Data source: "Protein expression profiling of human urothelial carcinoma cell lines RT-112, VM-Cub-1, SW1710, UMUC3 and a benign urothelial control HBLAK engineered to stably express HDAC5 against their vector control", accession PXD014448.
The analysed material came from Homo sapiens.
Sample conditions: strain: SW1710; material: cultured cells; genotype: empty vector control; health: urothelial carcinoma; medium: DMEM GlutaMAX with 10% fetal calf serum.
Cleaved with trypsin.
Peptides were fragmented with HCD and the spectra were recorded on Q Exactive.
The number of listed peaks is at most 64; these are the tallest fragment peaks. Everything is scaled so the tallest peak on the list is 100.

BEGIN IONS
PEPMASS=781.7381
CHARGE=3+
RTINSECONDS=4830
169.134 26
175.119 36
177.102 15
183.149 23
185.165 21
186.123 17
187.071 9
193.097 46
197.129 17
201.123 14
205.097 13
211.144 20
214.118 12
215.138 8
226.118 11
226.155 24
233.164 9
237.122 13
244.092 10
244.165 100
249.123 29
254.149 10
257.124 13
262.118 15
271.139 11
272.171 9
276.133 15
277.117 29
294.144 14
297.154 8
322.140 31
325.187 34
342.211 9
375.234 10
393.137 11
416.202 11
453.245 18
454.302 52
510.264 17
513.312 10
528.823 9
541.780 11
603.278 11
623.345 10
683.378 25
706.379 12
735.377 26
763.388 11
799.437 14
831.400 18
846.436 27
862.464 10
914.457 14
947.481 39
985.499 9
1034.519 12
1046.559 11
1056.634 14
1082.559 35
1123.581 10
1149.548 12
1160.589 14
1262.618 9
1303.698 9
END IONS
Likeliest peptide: (+57.02)-YTPVQQGPVGVNVTYGGDPIPK [0.40]; none of these [0.60]
Precursor neutral mass: 2342.192 Da
Ions assigned:
a1+ 193.097
y2-H2O+ 226.155
y2+ 244.165
internal GPV 254.149
internal GVN 271.139
a2+ 294.144
b2+ 322.140
internal PVQ 325.187
internal YGGD 393.137
internal PVQQ 453.245
y4+ 454.302
internal PVQQG 510.264
y7+ 683.378
b7+ 831.400
y8+ 846.436
y9+ 947.481
y10+ 1046.559
y11+ 1160.589